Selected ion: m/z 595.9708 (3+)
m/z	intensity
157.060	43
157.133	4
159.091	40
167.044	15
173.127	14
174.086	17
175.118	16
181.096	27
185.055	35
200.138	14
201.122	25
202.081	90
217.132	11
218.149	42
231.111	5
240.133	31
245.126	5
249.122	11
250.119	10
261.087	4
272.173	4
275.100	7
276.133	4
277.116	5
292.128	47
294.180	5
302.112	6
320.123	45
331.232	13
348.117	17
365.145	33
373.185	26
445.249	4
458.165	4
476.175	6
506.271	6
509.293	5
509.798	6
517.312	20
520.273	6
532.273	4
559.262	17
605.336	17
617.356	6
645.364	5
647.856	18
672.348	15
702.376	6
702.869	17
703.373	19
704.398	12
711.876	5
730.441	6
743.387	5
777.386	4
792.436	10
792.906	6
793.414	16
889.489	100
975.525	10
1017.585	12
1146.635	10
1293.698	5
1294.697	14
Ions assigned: 159.091: imm. W, 174.086: a_2, 185.055: b_2-NH3, 200.138: y_2-H2O, 201.122: y_2-NH3, 202.081: b_2, 217.132: int PF-CO, 218.149: y_2, 245.126: int PF, 249.122: int FE-CO, 276.133: int QF, 277.116: int FE, 292.128: int YQ, 331.232: y_3, 348.117: b_3-NH3, 365.145: b_3, 373.185: int PFQ, 445.249: y_7 2+, 476.175: b_4-NH3, 509.293: y_8 2+, 509.798: y_8 2+ isotope, 517.312: y_4, 559.262: int PFQW, 645.364: y_5, 672.348: int PFQWL, 702.376: y_11-H2O 2+, 702.869: y_11-NH3 2+, 703.373: y_11-NH3 2+ isotope, 743.387: int PFQWLA, 792.436: y_6, 792.906: y_12 2+, 889.489: y_7, 1017.585: y_8, 1146.635: y_9, 1293.698: y_10
Best candidate: SNYQFEKPFQWLAK
Posterior probability: 99%
Other possibilities: none in contention
Mods: none
Chemical formula: C86H120N20O22
Precursor mass error: +1.1 ppm
Share of listed intensity explained: 66%
Backbone bonds with an ion: 11 of 13
Observed mass: 1784.891 Da

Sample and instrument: Cleavage enzyme: trypsin. Mass spectrometer: Q Exactive.